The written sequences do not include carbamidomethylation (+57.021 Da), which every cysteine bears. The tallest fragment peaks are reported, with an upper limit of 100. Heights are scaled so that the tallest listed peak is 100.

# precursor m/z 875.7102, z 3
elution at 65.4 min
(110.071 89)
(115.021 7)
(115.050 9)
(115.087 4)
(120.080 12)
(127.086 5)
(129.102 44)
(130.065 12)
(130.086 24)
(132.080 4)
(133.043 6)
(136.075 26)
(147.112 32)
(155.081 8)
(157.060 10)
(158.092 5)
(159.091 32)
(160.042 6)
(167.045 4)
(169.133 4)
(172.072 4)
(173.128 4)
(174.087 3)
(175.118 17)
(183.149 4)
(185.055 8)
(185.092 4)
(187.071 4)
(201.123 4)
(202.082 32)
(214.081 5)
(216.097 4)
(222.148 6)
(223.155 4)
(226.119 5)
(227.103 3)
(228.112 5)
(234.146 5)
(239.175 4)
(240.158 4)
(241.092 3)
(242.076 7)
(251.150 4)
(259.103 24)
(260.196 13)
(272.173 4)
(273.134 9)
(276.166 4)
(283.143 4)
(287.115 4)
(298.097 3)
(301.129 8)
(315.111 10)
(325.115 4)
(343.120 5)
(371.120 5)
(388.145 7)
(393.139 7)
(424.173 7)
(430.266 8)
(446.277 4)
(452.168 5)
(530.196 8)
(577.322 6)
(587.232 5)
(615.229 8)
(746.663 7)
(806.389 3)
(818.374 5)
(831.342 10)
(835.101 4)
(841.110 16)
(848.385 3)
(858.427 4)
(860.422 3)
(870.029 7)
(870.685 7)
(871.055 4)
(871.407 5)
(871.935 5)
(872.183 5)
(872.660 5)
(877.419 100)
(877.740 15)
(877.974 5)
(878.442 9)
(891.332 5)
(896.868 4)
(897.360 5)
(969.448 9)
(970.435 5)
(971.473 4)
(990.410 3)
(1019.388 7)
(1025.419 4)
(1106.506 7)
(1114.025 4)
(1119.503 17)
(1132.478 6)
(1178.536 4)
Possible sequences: {"SNGEPGCHYFEQLHYNDMWLK": "99%"}
Molecular formula: C117H161N31O35S2 | Theoretical neutral mass: 2624.1213 Da | Error: -4.8 ppm | Matched intensity: 48% | Bonds covered: 9 of 20 | Taxon: Homo sapiens | Measured neutral mass: 2624.109 Da | Specificity: one end was not made by the enzyme | Order not shown by the fragments: S1-N2, P5-L13, N16-M18
Fragment ions: 110.071 [Imm-H], 120.080 [Imm-F], 129.102 [y1-H2O], 130.086 [y1-NH3], 133.043 [Imm-C(cam)], 136.075 [Imm-Y], 147.112 [y1], 159.091 [Imm-W], 174.087 [a2], 185.055 [b2-NH3], 202.082 [b2], 241.092 [b3-H2O], 242.076 [b3-NH3], 259.103 [b3], 260.196 [y2], 315.111 [internal PGC], 371.120 [b4-NH3], 388.145 [b4], 393.139 [internal YND], 446.277 [y3], 452.168 [internal PGCH], 530.196 [internal HYND], 615.229 [internal PGCHY], 806.389 [y6], 870.029 [precursor-NH3^3], 969.448 [y7], 1106.506 [y8], 1119.503 [y17^2]

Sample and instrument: organism=Homo sapiens. Conditions of this sample: strain: Expi293F; material: purified recombinant PBAF complex bound to acetylated nucleosome; treatment: DSS cross-linking with ADP-BeF3. Enzyme used for proteolysis: trypsin. Spectra from Q Exactive, fragmentation method HCD.